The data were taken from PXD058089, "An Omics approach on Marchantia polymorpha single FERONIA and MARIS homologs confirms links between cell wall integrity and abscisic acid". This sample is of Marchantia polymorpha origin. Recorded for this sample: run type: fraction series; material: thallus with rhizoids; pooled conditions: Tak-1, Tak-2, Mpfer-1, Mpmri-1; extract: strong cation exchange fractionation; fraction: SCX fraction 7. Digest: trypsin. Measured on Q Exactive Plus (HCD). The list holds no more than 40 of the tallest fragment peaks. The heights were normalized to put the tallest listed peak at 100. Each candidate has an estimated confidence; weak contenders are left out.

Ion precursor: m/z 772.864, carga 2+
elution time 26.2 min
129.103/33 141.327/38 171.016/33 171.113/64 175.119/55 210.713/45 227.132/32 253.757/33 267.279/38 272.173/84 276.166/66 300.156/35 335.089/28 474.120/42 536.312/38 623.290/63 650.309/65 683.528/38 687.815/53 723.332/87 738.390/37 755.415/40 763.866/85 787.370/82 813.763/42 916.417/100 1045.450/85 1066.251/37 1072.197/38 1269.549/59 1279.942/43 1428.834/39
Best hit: VAESLEEHSSAETR
Estimated confidence: very strong
Mods: none
Monoisotopic mass: 1543.7114 Da
Matched intensity: 54%
Bond coverage: 9 of 13
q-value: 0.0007
Observed mass: 1543.713 Da
Labelled peaks: 171.113: b2+; 175.119: y1+; 276.166: y2+; 300.156: b3+; 623.290: y11++; 650.309: y6+; 687.815: y12++; 723.332: y13++; 763.866: p-H2O++; 787.370: y7+; 916.417: y8+; 1045.450: y9+; 1269.549: b12+